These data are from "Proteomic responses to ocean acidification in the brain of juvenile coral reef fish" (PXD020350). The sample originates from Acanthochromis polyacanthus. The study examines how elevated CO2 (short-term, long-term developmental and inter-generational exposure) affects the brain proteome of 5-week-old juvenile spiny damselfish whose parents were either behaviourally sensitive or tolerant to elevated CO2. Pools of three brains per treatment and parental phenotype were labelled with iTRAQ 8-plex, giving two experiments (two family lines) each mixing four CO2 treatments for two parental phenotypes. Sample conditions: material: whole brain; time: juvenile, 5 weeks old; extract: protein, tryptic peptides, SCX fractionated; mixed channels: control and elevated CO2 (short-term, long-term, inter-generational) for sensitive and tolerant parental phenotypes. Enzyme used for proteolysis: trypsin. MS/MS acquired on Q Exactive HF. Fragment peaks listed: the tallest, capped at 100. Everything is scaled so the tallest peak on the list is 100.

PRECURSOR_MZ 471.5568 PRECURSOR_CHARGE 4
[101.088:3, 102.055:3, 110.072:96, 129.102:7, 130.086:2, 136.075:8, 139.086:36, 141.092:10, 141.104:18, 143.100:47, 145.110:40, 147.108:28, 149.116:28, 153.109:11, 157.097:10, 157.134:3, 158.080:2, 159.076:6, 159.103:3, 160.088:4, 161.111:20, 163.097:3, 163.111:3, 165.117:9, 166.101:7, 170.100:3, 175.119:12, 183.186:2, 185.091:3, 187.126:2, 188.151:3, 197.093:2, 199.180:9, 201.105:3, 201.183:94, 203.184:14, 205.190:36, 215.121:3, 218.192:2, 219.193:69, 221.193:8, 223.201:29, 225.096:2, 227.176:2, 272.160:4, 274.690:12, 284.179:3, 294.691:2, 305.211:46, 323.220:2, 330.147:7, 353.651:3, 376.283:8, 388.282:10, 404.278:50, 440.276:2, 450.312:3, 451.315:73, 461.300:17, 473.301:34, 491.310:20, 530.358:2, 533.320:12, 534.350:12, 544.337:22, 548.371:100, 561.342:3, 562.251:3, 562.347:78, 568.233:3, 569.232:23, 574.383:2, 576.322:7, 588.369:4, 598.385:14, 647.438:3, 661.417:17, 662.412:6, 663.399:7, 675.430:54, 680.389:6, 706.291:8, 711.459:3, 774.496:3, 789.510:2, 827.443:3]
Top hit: (itraq8)-VSALIK(itraq8)DPK(itraq8)
How sure: firm, 99%
Modifications: an iTRAQ 8-plex tag on the N-terminus, an iTRAQ 8-plex tag on K6 and an iTRAQ 8-plex tag on K9
Molecular formula: C65[13C]21H151N20[15N]3O22
Monoisotopic mass: 1882.2020 Da
Precursor mass error: -2.1 ppm
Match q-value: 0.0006
Neutral mass: 1882.198 Da
Stretches of unproven order: I5-K6
Peak annotations:
- SAL internal, 272.160
- y2++, 274.690
- cleaved tag, 305.211
- a1+, 376.283
- b1+, 404.278
- y1+, 451.315
- b2-H2O+, 473.301
- b2+, 491.310
- y2-H2O+, 530.358
- a3+, 534.350
- b3-H2O+, 544.337
- y2+, 548.371
- b3+, 562.347
- a4+, 647.438
- IK(itraq8)D internal, 661.417
- y3+, 663.399
- b4+, 675.430
- LIK(itraq8)D internal, 774.496